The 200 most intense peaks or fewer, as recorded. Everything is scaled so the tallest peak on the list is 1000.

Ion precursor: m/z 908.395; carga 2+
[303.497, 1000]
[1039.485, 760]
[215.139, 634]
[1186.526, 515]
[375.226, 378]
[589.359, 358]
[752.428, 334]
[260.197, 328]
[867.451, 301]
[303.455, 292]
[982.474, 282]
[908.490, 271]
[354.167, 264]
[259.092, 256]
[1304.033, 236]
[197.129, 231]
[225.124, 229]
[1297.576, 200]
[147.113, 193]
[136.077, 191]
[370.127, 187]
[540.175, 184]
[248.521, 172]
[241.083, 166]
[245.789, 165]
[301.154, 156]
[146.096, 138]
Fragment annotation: imm(Y) (136.077), y1 (147.113), a2 (215.139), b2-18 (225.124), internal-EE-18 (241.083), internal-EE (259.092), y2 (260.197), b3-18 (354.167), y3 (375.226), y5 (589.359), y6 (752.428), y7 (867.451), y8 (982.474), y9 (1039.485), y10 (1186.526), y11-18 (1297.576)
Interpretation: EIEEEM[Oxidation]GDDYTLDLK (prob. 99%)
Molecular formula: C76H118N16O33S
Calculated mass: 1814.7768 Da
Intensity explained: 64%
Measured neutral mass: 1814.775 Da
Order taken from the database: E1-E5, T11-L12

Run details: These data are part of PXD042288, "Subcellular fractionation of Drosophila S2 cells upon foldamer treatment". The specimen is from Drosophila melanogaster. Recorded for this sample: material: cultured cells; medium: Schneider's Drosophila medium; time: 48 h. Digestion of the proteins employed trypsin. MS/MS on Q Exactive HF, fragmentation by HCD.